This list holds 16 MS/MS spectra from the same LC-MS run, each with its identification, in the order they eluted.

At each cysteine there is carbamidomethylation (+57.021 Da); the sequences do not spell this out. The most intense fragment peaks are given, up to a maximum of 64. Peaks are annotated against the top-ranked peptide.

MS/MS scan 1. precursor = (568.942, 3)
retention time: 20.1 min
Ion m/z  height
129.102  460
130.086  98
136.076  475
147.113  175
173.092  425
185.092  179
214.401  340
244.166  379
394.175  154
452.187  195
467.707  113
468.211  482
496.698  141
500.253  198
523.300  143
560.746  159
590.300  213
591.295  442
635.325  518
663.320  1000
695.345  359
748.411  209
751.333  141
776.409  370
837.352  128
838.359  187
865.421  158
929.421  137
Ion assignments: 147.113 = y1 | 244.166 = y2 | 523.300 = y5 | 695.345 = y7 | 929.421 = y9 | 500.253 = b5 | 663.320 = b6 | 776.409 = b7 | 129.102 = y1-H2O | 130.086 = y1-NH3 | 865.421 = y9-CH4SO | 635.325 = a6 | 748.411 = a7 | 136.076 = Y immonium
Leading candidate: SRAQGYISM[Oxidation]GDAAHPK 0.90
Chemical formula: C71H113N23O24S; From protein: Uncharacterized protein (DPMN_121836, A0A9D4GNJ1); Measured neutral mass: 1703.804 Da

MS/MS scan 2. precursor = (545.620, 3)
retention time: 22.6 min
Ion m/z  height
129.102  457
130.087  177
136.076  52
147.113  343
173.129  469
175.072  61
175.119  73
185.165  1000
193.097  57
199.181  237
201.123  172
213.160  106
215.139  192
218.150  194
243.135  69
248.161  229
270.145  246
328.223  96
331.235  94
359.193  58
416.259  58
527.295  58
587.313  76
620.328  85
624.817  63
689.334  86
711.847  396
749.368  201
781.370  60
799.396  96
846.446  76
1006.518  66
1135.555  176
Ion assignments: 147.113 = y1 | 248.161 = y2 | 620.328 = y5 | 749.368 = y6 | 1006.518 = y8 | 1135.555 = y9 | 624.817 = y10^2 | 711.847 = y12^2 | 213.160 = b2 | 129.102 = y1-H2O | 130.087 = y1-NH3 | 359.193 = y3-H2O | 185.165 = a2 | 173.129 = internal IS-CO | 175.072 = internal SS | 201.123 = internal IS | 215.139 = internal IE-CO | 243.135 = internal IE
Leading candidate: VISSIEEKEKDETK 0.99
Chemical formula: C69H119N17O28; From protein: 14-3-3 domain-containing protein (DPMN_062437, A0A9D4C8W1); Measured neutral mass: 1633.838 Da

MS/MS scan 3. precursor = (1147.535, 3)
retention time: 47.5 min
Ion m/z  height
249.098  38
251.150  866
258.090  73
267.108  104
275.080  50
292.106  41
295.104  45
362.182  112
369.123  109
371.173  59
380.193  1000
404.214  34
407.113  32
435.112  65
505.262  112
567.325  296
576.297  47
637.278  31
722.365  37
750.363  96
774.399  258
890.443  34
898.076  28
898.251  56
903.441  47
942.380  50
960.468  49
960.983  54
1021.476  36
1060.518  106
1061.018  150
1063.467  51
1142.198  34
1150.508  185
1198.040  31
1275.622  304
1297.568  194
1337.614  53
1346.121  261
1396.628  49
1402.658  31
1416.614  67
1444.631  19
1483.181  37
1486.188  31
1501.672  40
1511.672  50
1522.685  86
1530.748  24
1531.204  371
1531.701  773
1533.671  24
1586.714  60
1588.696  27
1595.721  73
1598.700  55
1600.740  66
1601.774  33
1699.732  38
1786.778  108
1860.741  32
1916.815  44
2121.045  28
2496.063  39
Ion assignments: 567.325 = y4 | 890.443 = y7 | 1275.622 = y10 | 960.468 = y15^2 | 1060.518 = y17^2 | 1198.040 = y19^2 | 1346.121 = y22^2 | 1402.658 = y23^2 | 1531.204 = y25^2 | 1595.721 = y26^2 | 251.150 = b2 | 380.193 = b3 | 637.278 = b5 | 750.363 = b6 | 1337.614 = y22-NH3^2 | 1522.685 = y25-NH3^2 | 1586.714 = y26-H2O^2 | 362.182 = b3-H2O | 722.365 = a6 | 249.098 = internal HE-H2O | 258.090 = internal PC | 267.108 = internal HE | 371.173 = internal PCL | 1061.018 = y17^2+i | 1531.701 = y25^2+i
Leading candidate: LHEPCLPAQCDAEYRPLDTHFHADTYKR 0.90
Chemical formula: C150H222N44O46S2; From protein: Reelin (DPMN_004902, A0A9D4RW06); Measured neutral mass: 3439.583 Da
Apparently also in the isolation window: CGGCCTSDVFSCEPTATQEK, charge 2, m/z 1147.44; its peaks: 275.080 = b3 | 404.214 = y3 | 435.112 = b4 | 505.262 = y4 | 576.297 = y5 | 774.399 = y7 | 898.251 = b8 | 903.441 = y8 | 1063.467 = y9 | 1150.508 = y10 | 1297.568 = y11 | 1511.672 = y13 | 1598.700 = y14

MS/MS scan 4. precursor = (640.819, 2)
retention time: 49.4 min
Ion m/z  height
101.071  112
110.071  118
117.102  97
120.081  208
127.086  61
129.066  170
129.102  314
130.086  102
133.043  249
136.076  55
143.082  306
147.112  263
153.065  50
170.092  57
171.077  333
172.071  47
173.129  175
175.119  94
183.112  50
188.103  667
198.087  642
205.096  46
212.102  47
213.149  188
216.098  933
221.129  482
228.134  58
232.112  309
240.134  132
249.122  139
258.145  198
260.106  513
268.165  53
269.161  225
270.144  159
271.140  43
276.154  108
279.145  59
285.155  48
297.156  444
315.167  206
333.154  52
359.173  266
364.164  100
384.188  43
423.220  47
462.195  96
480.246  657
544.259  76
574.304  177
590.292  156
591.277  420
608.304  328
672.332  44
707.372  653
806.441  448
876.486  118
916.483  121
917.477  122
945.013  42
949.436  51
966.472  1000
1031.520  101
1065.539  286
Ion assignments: 147.112 = y1 | 276.154 = y2 | 423.220 = y3 | 480.246 = y4 | 608.304 = y5 | 707.372 = y6 | 806.441 = y7 | 966.472 = y8 | 1065.539 = y9 | 216.098 = b2 | 315.167 = b3 | 129.102 = y1-H2O | 130.086 = y1-NH3 | 258.145 = y2-H2O | 590.292 = y5-H2O | 591.277 = y5-NH3 | 949.436 = y8-NH3 | 198.087 = b2-H2O | 297.156 = b3-H2O | 188.103 = a2 | 205.096 = internal GF | 228.134 = internal VQ | 232.112 = internal VC-CO | 260.106 = internal VC | 285.155 = internal VQG | 333.154 = internal QGF | 359.173 = internal VCV | 462.195 = internal QGFE | 101.071 = Q immonium | 120.081 = F immonium | 133.043 = C(cam) immonium
Leading candidate: NTVCVVQGFEK 0.99
Chemical formula: C55H89N15O18S; From protein: Uncharacterized protein (DPMN_016832, A0A9D4NGC9); Measured neutral mass: 1279.623 Da

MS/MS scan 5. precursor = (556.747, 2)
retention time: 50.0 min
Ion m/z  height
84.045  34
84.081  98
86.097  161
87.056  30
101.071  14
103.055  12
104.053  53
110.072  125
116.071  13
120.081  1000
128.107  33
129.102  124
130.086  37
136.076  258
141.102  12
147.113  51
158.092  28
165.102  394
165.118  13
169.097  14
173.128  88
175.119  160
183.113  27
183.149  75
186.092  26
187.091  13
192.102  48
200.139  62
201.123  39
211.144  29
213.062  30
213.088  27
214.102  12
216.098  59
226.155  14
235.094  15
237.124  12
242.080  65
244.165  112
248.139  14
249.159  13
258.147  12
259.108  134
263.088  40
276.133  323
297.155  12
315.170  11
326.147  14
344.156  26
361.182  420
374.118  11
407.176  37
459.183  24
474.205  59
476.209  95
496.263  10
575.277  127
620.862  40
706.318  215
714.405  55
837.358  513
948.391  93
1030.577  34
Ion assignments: 175.119 = y1 | 361.182 = y3 | 476.209 = y4 | 575.277 = y5 | 706.318 = y6 | 837.358 = y7 | 276.133 = b2 | 407.176 = b3 | 158.092 = y1-NH3 | 344.156 = y3-NH3 | 459.183 = y4-NH3 | 948.391 = y8-NH3 | 474.205 = y8-H2O^2 | 259.108 = b2-NH3 | 248.139 = a2 | 235.094 = internal MM-CO | 263.088 = internal MM | 84.045 = E-H2O immonium | 101.071 = Q immonium | 104.053 = M immonium | 120.081 = F immonium
Leading candidate: FQMMVDGER 0.99
Chemical formula: C46H73N13O15S2; From protein: Uncharacterized protein (DPMN_031324, A0A9D4RH80); Measured neutral mass: 1111.479 Da

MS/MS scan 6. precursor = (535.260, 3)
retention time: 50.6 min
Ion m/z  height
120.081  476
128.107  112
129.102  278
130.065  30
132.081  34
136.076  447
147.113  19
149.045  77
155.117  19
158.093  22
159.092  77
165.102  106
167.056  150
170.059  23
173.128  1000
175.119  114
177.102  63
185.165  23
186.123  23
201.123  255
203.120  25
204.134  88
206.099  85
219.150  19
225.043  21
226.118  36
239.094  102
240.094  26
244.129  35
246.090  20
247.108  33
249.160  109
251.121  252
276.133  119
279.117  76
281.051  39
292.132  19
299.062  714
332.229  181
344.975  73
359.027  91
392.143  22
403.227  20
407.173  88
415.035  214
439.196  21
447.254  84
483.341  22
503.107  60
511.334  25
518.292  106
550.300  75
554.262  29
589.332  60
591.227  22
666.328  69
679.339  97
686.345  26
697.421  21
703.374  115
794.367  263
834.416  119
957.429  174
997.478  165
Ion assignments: 147.113 = y1 | 204.134 = y2 | 332.229 = y3 | 447.254 = y4 | 518.292 = y5 | 589.332 = y6 | 703.374 = y7 | 834.416 = y8 | 997.478 = y9 | 201.123 = b2 | 129.102 = y1-H2O | 186.123 = y2-H2O | 686.345 = y7-NH3 | 554.262 = y10-H2O^2 | 173.128 = a2 | 244.129 = internal DK | 246.090 = internal MN | 251.121 = internal MF-CO | 276.133 = internal FQ | 279.117 = internal MF | 292.132 = internal QY | 407.173 = internal MFQ | 439.196 = internal FQY | 120.081 = F immonium | 136.076 = Y immonium
Leading candidate: TVMFQYMNAADKGK 0.99
Chemical formula: C70H110N18O21S2; From protein: Bleomycin hydrolase (DPMN_015176, A0A9D4ND52); Measured neutral mass: 1602.758 Da
Apparently also in the isolation window: IYDEFVER, charge 2, m/z 535.76; its peaks: 175.119 = y1 | 403.227 = y3 | 550.300 = y4 | 679.339 = y5 | 794.367 = y6 | 957.429 = y7

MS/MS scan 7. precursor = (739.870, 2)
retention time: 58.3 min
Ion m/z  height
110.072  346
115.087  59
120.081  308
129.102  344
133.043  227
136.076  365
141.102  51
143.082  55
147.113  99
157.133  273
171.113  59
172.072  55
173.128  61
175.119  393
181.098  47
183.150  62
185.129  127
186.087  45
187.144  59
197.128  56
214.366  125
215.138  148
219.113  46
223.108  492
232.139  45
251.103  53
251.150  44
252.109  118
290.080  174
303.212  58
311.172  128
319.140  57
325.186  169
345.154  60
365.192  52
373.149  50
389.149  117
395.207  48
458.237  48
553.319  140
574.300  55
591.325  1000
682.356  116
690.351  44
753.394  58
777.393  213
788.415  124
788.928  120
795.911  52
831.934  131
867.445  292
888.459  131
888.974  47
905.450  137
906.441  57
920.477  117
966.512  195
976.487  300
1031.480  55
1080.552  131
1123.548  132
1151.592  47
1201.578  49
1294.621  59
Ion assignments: 175.119 = y1 | 232.139 = y2 | 395.207 = y3 | 591.325 = y5 | 777.393 = y7 | 905.450 = y8 | 976.487 = y9 | 1123.548 = y10 | 1294.621 = y12 | 185.129 = b2 | 574.300 = b6 | 157.133 = a2 | 319.140 = internal GNF | 120.081 = F immonium | 136.076 = Y immonium
Leading candidate: AIGNFAQADPVYGR 0.99
Chemical formula: C66H99N19O20; From protein: Catalase (DPMN_042143, A0A9D4HWP6); Measured neutral mass: 1477.725 Da

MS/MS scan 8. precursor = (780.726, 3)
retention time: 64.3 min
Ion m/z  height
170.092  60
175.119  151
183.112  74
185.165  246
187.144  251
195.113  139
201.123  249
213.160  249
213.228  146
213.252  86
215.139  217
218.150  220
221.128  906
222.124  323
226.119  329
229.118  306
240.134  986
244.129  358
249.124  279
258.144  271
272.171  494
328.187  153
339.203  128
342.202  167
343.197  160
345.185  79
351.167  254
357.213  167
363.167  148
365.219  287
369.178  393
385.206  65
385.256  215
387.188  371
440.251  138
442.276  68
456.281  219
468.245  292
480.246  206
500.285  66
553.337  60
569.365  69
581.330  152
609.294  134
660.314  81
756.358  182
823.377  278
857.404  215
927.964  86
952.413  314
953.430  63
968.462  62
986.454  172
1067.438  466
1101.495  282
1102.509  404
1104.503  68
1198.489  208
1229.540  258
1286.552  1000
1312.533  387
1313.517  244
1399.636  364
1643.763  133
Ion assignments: 218.150 = y2 | 365.219 = y3 | 183.112 = y3^2 | 480.246 = y4 | 609.294 = y5 | 756.358 = y6 | 857.404 = y7 | 986.454 = y8 | 1101.495 = y9 | 1229.540 = y11 | 1286.552 = y12 | 1399.636 = y13 | 927.964 = y17^2 | 258.144 = b2 | 387.188 = b3 | 201.123 = y2-NH3 | 240.134 = b2-H2O | 369.178 = b3-H2O | 468.245 = b4-H2O | 581.330 = b5-H2O | 328.187 = internal IVD | 339.203 = internal KEV-H2O | 342.202 = internal EVI | 343.197 = internal VDK | 357.213 = internal KEV | 456.281 = internal IVDK
Leading candidate: EKEVIVDKIGGADETFEDFAK 0.99
Chemical formula: C104H162N24O37; From protein: ADF-H domain-containing protein (DPMN_093834, A0A9D4R1D6); Measured neutral mass: 2339.156 Da

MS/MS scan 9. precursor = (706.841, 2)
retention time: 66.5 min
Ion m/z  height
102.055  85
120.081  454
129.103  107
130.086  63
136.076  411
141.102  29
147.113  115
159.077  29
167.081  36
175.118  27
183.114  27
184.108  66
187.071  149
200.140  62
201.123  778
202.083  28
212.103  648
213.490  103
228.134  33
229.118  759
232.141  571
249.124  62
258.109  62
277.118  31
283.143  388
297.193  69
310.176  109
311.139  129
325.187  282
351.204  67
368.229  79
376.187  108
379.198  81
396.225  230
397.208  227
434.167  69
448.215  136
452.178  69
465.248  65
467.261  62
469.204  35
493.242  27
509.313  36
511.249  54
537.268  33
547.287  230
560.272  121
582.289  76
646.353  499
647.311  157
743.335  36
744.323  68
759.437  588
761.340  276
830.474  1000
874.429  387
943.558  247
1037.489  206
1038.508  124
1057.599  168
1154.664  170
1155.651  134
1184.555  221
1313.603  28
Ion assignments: 147.113 = y1 | 310.176 = y2 | 397.208 = y3 | 560.272 = y4 | 761.340 = y6 | 874.429 = y7 | 1037.489 = y8 | 1184.555 = y9 | 1313.603 = y10 | 229.118 = b2 | 376.187 = b3 | 129.103 = y1-H2O | 130.086 = y1-NH3 | 379.198 = y3-H2O | 743.335 = y6-H2O | 744.323 = y6-NH3 | 201.123 = a2 | 452.178 = internal NSYS | 102.055 = E immonium | 120.081 = F immonium | 136.076 = Y immonium
Leading candidate: VEFYLNSYSYK 0.99
Chemical formula: C68H93N13O20; From protein: Uncharacterized protein (DPMN_163179, A0A9D4ERL0); Measured neutral mass: 1411.667 Da
Apparently also in the isolation window: ADAPNIAIVVTDGR, charge 2, m/z 706.38; its peaks: 175.118 = y1 | 187.071 = b2 | 232.141 = y2 | 258.109 = b3 | 448.215 = y4 | 469.204 = b5 | 547.287 = y5 | 582.289 = b6 | 646.353 = y6 | 759.437 = y7 | 830.474 = y8 | 943.558 = y9 | 1057.599 = y10

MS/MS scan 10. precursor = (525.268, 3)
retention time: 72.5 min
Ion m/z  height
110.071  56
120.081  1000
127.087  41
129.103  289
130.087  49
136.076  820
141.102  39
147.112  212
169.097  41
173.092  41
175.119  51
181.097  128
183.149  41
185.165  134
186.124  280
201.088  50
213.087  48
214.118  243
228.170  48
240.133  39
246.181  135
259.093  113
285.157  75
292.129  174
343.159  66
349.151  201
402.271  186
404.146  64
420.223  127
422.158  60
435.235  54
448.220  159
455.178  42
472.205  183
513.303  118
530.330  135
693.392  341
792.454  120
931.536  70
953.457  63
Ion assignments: 147.112 = y1 | 246.181 = y2 | 402.271 = y4 | 530.330 = y5 | 693.392 = y6 | 792.454 = y7 | 214.118 = b2 | 343.159 = b3 | 472.205 = b4 | 129.103 = y1-H2O | 130.087 = y1-NH3 | 228.170 = y2-H2O | 513.303 = y5-NH3 | 455.178 = b4-NH3 | 186.124 = a2 | 259.093 = internal EE | 285.157 = internal QGV | 292.129 = internal YQ | 349.151 = internal YQG | 404.146 = internal EEY-H2O | 422.158 = internal EEY | 448.220 = internal VYQG | 120.081 = F immonium | 136.076 = Y immonium
Leading candidate: NVEEYFVYQGVVK 0.99
Chemical formula: C74H108N16O22; From protein: galactosylceramidase (DPMN_165280, A0A9D4IUG5); Measured neutral mass: 1572.782 Da

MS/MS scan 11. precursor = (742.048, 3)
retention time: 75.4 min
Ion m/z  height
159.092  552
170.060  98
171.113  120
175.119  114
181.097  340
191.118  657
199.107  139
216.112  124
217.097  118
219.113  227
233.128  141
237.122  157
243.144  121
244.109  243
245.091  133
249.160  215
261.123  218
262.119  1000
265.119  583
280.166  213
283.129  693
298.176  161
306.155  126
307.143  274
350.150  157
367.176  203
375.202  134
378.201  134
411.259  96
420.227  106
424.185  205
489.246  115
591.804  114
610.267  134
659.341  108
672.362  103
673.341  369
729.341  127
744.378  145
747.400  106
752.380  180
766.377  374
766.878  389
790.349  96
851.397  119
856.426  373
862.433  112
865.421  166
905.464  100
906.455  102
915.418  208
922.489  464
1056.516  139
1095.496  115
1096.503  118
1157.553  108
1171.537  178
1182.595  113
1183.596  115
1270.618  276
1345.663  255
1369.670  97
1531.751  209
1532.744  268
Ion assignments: 283.129 = y2 | 262.119 = b2 | 375.202 = b3 | 489.246 = b4 | 922.489 = b8 | 1182.595 = b10 | 591.804 = b10^2 | 1345.663 = b11 | 673.341 = b11^2 | 1531.751 = b12 | 766.377 = b12^2 | 865.421 = b14^2 | 265.119 = y2-H2O | 378.201 = y3-H2O | 244.109 = b2-H2O | 245.091 = b2-NH3 | 905.464 = b8-NH3 | 856.426 = b14-H2O^2 | 906.455 = b15-NH3^2 | 171.113 = internal PT-CO | 181.097 = internal PT-H2O | 199.107 = internal PT | 233.128 = internal PY-CO | 243.144 = internal NK | 261.123 = internal PY | 280.166 = internal PTV-H2O | 298.176 = internal PTV | 306.155 = internal PAH | 350.150 = internal YW | 411.259 = internal PTVI | 424.185 = internal PYY | 610.267 = internal PYYW | 159.092 = W immonium | 766.878 = b12^2+i | 1183.596 = b10+i
Leading candidate: FNINKPAHPYYWPTVIYT 0.99
Chemical formula: C110H150N24O26; From protein: alpha-L-fucosidase (DPMN_120771, A0A9D4GP93); Measured neutral mass: 2223.122 Da
Apparently also in the isolation window: AFGWETYVVDGHDVEVLCK, charge 3, m/z 742.02; its peaks: 219.113 = b2 | 307.143 = y2 | 420.227 = y3 | 862.433 = y7 | 1056.516 = y9 | 1171.537 = y10 | 1369.670 = y12 | 1532.744 = y13

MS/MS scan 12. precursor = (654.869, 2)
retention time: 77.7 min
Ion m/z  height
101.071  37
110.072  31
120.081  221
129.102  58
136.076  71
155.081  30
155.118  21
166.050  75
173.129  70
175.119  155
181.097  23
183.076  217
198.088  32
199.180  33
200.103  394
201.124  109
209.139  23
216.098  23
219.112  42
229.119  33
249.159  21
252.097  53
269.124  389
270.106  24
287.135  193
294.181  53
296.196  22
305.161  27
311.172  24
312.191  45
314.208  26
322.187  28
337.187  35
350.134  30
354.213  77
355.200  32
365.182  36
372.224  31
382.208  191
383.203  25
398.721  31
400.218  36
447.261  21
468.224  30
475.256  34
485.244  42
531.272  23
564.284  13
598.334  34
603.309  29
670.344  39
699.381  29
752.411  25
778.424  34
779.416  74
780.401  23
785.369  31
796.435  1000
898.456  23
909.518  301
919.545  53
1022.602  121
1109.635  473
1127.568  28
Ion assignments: 175.119 = y1 | 322.187 = y2 | 598.334 = y4 | 699.381 = y5 | 796.435 = y6 | 398.721 = y6^2 | 909.518 = y7 | 1022.602 = y8 | 1109.635 = y9 | 200.103 = b2 | 287.135 = b3 | 400.218 = b4 | 305.161 = y2-NH3 | 468.224 = y3-NH3 | 778.424 = y6-H2O | 183.076 = b2-NH3 | 269.124 = b3-H2O | 270.106 = b3-NH3 | 382.208 = b4-H2O | 372.224 = a4 | 173.129 = internal SI-CO | 198.088 = internal QS-H2O | 201.124 = internal SI | 216.098 = internal QS | 294.181 = internal IPT-H2O | 296.196 = internal SII-H2O | 312.191 = internal IPT | 314.208 = internal SII | 475.256 = internal PTIY | 101.071 = Q immonium | 120.081 = F immonium | 136.076 = Y immonium
Leading candidate: AQSIIPTIYFR 0.99
Chemical formula: C62H97N15O16; Measured neutral mass: 1307.723 Da

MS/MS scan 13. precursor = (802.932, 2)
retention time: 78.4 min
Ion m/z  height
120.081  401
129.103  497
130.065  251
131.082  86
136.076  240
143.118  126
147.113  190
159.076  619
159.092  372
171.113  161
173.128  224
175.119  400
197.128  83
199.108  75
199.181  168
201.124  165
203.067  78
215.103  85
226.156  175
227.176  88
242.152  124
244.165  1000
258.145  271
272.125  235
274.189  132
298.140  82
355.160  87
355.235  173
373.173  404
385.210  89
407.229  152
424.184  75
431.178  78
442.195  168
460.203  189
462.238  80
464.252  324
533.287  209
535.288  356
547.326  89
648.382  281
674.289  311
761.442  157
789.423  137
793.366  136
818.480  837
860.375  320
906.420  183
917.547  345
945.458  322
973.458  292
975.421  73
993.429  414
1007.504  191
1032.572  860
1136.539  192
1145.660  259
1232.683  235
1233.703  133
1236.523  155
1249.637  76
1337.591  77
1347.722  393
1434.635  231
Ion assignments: 147.113 = y1 | 244.165 = y2 | 407.229 = y3 | 464.252 = y4 | 535.288 = y5 | 818.480 = y8 | 917.547 = y9 | 1032.572 = y10 | 1145.660 = y11 | 1232.683 = y12 | 1347.722 = y13 | 159.076 = b2 | 258.145 = b3 | 373.173 = b4 | 460.203 = b5 | 129.103 = y1-H2O | 226.156 = y2-H2O | 355.160 = b4-H2O | 442.195 = b5-H2O | 131.082 = a2 | 143.118 = internal GI-CO | 171.113 = internal GI | 173.128 = internal SI-CO | 199.181 = internal IL-CO | 201.124 = internal SI | 203.067 = internal DS | 215.103 = internal VD | 227.176 = internal IL | 242.152 = internal LAG | 272.125 = internal GVD | 355.235 = internal GILA | 385.210 = internal IDVG | 431.178 = internal DSID | 136.076 = Y immonium
Leading candidate: TGVDSIDVGILAGYPK 0.99
Chemical formula: C72H117N17O24; Measured neutral mass: 1603.849 Da
Apparently also in the isolation window: DRCLEWLPTGWSEEDCVVR, charge 3, m/z 803.03; its peaks: 175.119 = y1 | 274.189 = y2 | 533.287 = y4 | 674.289 = b5 | 860.375 = b6 | 973.458 = b7 | 993.429 = y8 | 1434.635 = y12

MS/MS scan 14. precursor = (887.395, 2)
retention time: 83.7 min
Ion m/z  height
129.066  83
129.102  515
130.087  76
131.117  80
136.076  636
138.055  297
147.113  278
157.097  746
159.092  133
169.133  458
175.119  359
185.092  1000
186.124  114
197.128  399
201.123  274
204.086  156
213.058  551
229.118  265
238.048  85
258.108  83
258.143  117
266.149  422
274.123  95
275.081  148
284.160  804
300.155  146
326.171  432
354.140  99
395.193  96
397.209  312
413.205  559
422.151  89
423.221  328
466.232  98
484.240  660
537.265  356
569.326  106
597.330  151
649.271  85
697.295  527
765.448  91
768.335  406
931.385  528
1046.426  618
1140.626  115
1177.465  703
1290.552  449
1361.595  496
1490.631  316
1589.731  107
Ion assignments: 147.113 = y1 | 423.221 = y3 | 537.265 = y4 | 697.295 = y5 | 768.335 = y6 | 1046.426 = y8 | 1177.465 = y9 | 1290.552 = y10 | 1361.595 = y11 | 1490.631 = y12 | 185.092 = b2 | 284.160 = b3 | 413.205 = b4 | 484.240 = b5 | 597.330 = b6 | 129.102 = y1-H2O | 130.087 = y1-NH3 | 258.143 = y2-H2O | 266.149 = b3-H2O | 395.193 = b4-H2O | 466.232 = b5-H2O | 157.097 = a2 | 569.326 = a6 | 169.133 = internal PV-CO | 197.128 = internal PV | 201.123 = internal VE-CO | 229.118 = internal VE | 275.081 = internal CN | 300.155 = internal VEA | 326.171 = internal PVE | 397.209 = internal PVEA | 422.151 = internal CNF | 136.076 = Y immonium
Leading candidate: SPVEALMDYACNFEK 0.99
Chemical formula: C77H116N18O26S2; Measured neutral mass: 1772.775 Da

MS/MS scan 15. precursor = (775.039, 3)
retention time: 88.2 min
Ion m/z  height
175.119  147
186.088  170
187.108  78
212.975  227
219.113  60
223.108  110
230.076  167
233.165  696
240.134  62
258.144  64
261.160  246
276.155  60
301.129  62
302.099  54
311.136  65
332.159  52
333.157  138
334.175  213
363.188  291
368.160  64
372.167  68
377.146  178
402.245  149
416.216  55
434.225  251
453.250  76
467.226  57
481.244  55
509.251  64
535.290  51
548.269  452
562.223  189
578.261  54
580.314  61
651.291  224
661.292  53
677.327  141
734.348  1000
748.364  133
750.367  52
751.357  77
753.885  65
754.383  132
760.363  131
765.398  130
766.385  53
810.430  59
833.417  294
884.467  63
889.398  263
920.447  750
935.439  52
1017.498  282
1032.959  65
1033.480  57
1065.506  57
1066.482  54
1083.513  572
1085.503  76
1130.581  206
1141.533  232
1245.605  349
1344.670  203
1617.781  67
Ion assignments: 276.155 = y2 | 363.188 = y3 | 434.225 = y4 | 548.269 = y5 | 734.348 = y6 | 833.417 = y7 | 920.447 = y8 | 1083.513 = y9 | 334.175 = b3 | 481.244 = b4 | 580.314 = b5 | 765.398 = b7 | 1141.533 = b10 | 258.144 = y2-H2O | 416.216 = y4-H2O | 1065.506 = y9-H2O | 1066.482 = y9-NH3 | 677.327 = b6-NH3 | 748.364 = b7-NH3 | 453.250 = a4 | 186.088 = internal NA | 187.108 = internal SV | 219.113 = internal AF | 230.076 = internal ND | 301.129 = internal WN | 333.157 = internal NAF | 368.160 = internal GYF | 372.167 = internal WNA | 377.146 = internal FND | 467.226 = internal GYFV
Leading candidate: LGYFVNAFNDVYSVWNASEK 0.99
Chemical formula: C109H151N25O32; From protein: Transcobalamin-like C-terminal domain-containing protein (DPMN_089122, A0A9D4KVD0); Measured neutral mass: 2322.095 Da
Apparently also in the isolation window: FLADCTSWVDIKEENDLNR, charge 3, m/z 775.70; its peaks: 175.119 = y1 | 261.160 = b2 | 402.245 = y3 | 760.363 = y6 | 889.398 = y7 | 1017.498 = y8 | 1130.581 = y9 | 1245.605 = y10 | 1344.670 = y11 | 1617.781 = y13

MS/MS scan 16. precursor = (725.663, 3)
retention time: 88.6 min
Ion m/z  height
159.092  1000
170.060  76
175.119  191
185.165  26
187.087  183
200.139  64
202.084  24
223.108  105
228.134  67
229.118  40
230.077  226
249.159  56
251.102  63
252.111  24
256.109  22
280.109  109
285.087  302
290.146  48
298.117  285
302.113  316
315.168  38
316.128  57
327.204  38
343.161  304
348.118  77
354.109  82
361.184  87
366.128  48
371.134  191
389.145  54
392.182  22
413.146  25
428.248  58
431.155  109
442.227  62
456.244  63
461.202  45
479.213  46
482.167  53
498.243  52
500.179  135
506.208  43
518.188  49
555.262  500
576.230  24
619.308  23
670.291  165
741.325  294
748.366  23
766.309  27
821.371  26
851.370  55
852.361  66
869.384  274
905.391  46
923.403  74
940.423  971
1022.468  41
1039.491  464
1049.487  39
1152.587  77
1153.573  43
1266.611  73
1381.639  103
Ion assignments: 175.119 = y1 | 290.146 = y2 | 361.184 = y3 | 498.243 = y4 | 555.262 = y5 | 670.291 = y6 | 741.325 = y7 | 869.384 = y8 | 940.423 = y9 | 1039.491 = y10 | 1152.587 = y11 | 1266.611 = y12 | 1381.639 = y13 | 316.128 = b2 | 431.155 = b3 | 518.188 = b4 | 851.370 = y8-H2O | 852.361 = y8-NH3 | 923.403 = y9-NH3 | 1022.468 = y10-NH3 | 298.117 = b2-H2O | 413.146 = b3-H2O | 500.179 = b4-H2O | 200.139 = internal NL-CO | 223.108 = internal SY-CO | 228.134 = internal NL | 229.118 = internal LD | 230.077 = internal DN | 251.102 = internal SY | 302.113 = internal WD | 327.204 = internal NLV | 343.161 = internal LDN | 348.118 = internal DSY-H2O | 366.128 = internal DSY | 371.134 = internal WDS-H2O | 389.145 = internal WDS | 392.182 = internal YLD | 442.227 = internal DNLV | 456.244 = internal LDNL | 479.213 = internal DSYL | 159.092 = W immonium
Leading candidate: [Acetyl]-SWDSYLDNLVAQADGHADR 0.99
Chemical formula: C93H135N27O34; From protein: Profilin (DPMN_048050, A0A9D4I3M4); Measured neutral mass: 2173.967 Da

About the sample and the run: Taxonomy: Dreissena polymorpha. Protease: trypsin. Measurements were performed with Q Exactive HF as the instrument.